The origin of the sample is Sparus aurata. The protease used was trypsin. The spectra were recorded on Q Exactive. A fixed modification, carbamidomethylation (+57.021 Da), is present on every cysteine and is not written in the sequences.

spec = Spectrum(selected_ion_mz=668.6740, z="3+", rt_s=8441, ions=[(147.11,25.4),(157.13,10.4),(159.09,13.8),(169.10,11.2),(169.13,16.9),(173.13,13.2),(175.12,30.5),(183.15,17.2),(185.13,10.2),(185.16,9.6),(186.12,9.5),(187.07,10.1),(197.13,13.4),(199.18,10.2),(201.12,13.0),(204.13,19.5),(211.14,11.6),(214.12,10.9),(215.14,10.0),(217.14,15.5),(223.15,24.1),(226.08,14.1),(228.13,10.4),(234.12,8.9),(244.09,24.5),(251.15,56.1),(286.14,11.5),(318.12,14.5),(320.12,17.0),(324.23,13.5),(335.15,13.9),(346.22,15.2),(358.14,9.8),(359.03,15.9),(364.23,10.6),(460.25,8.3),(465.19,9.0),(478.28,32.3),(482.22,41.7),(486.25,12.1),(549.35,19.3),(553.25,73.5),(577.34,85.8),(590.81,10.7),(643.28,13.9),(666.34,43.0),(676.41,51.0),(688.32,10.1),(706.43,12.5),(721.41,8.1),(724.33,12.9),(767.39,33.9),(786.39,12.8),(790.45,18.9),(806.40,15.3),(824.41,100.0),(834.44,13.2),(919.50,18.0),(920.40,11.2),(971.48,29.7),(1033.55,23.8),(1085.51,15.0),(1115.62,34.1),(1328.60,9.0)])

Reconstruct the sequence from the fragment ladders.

For precursor m/z 668.6740 and charge 3+: neutral mass 2003.000 Da.

From the C-terminus, the y series, with water plus one proton (19.018) as its origin:
y1 175.12: +156.10 = R
y2 335.15: +160.03 = C(+57.02)
y3 482.22: +147.07 = F
y4 553.25: +71.03 = A
y5 666.34: +113.09 = L/I
y6 767.39: +101.05 = T
y7 824.41: +57.02 = G
y8 971.48: +147.07 = F
y9 1085.51: +114.03 = N
y11 1328.60: +243.09 = a mass that would fit D + Q, or E + N, or G + W
Beyond the last y ion, up to the whole peptide (MH+): 675.41 = residues not identified by this step

Starting from a proton (1.007), the b series reads from the N-terminus:
b2 251.15: +250.14 = a mass that would fit H + L/I
b3 364.23: +113.08 = L/I
b4 478.28: +114.05 = N
b5 577.34: +99.06 = V
b6 676.41: +99.07 = V
b7 790.45: +114.04 = N
b8 919.50: +129.05 = E
b9 1033.55: +114.05 = N

From these steps alone: {250.14}LNVVNENFGTLAFCR. L stands for leucine or isoleucine, which have the same mass.

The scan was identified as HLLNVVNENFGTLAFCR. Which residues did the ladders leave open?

250.14 Da is HL, whose residues add up to 250.143.
Whole peptide: calculated 2003.005 Da, measured 2003.000.

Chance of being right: 99%
Ion assignments: 157.13 (int(LA-CO)), 175.12 (y1+), 185.13 (int(LA)), 186.12 (int(NV-CO)), 197.13 (int(TL-H2O)), 214.12 (int(NV)), 215.14 (int(TL)), 223.15 (a2+), 226.08 (int(NE-H2O)), 228.13 (int(LN)), 244.09 (int(NE)), 251.15 (b2+), 318.12 (y2-NH3+), 335.15 (y2+), 346.22 (b3-H2O+), 358.14 (int(NEN)), 364.23 (b3+), 460.25 (b8++), 465.19 (y3-NH3+), 478.28 (b4+), 482.22 (y3+), 549.35 (a5+), 553.25 (y4+), 577.34 (b5+), 590.81 (b10++), 666.34 (y5+), 676.41 (b6+), 767.39 (y6+), 790.45 (b7+), 806.40 (y7-H2O+), 824.41 (y7+), 919.50 (b8+), 971.48 (y8+), 1033.55 (b9+), 1085.51 (y9+), 1328.60 (y11+)